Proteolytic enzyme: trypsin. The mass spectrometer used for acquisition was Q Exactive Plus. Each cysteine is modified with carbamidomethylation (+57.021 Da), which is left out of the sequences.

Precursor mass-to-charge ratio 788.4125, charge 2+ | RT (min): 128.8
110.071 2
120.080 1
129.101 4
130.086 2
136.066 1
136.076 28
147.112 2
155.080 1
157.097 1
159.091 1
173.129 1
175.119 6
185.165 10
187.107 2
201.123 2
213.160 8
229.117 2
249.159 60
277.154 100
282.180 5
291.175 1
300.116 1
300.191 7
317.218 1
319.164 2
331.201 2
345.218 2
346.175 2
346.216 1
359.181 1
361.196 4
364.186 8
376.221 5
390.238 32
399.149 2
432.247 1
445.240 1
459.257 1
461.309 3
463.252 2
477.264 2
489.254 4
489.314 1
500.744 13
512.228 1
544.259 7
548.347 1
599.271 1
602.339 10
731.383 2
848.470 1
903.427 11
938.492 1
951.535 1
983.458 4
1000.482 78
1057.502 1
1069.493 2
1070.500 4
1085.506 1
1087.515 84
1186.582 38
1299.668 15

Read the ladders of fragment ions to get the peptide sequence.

The precursor is at m/z 788.4125, its charge is 2+, and its neutral mass is 1574.810 Da.

The y-ion series, read from the C-terminus, with a start of 19.018 (water plus a proton):
y1 175.119: +156.101 = R
y2 361.196: +186.077 = W
y3 489.254: +128.058 = Q
y4 602.339: +113.085 = L/I
y5 731.383: +129.044 = E
y7 903.427: +172.044 = possibly D + G
y8 1000.482: +97.055 = P
y9 1087.515: +87.033 = S
y10 1186.582: +99.067 = V
y11 1299.668: +113.086 = L/I
Going from the last y ion to the whole peptide (MH+): 276.15 = possibly L/I + Y

The b-ion series, read from the N-terminus, with a start of 1.007 (one proton):
b2 277.154: +276.147 = possibly L/I + Y
b3 390.238: +113.084 = L/I

From these steps alone: [276.147]LVSP[172.044]ELQWR. L = Leu or Ile.

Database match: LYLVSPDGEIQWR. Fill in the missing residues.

276.147 = LY (calculated 276.147)
172.044 = DG (calculated 172.048)
Peptide mass: 1574.809 Da (calculated).

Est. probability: 0.99
Fragment matches: [(136.076, "Y immonium"), (159.091, "W immonium"), (175.119, "y1"), (185.165, "int LV-CO"), (187.107, "int VS"), (213.160, "int LV"), (249.159, "a2"), (277.154, "b2"), (282.180, "int LVS-H2O"), (300.116, "int SPD"), (300.191, "int LVS"), (361.196, "y2"), (376.221, "int YLV"), (390.238, "b3"), (399.149, "int PDGE"), (463.252, "int YLVS"), (489.254, "y3"), (500.744, "y8^2"), (544.259, "y9^2"), (602.339, "y4"), (731.383, "y5"), (903.427, "y7"), (983.458, "y8-NH3"), (1000.482, "y8"), (1069.493, "y9-H2O"), (1087.515, "y9"), (1186.582, "y10"), (1299.668, "y11")]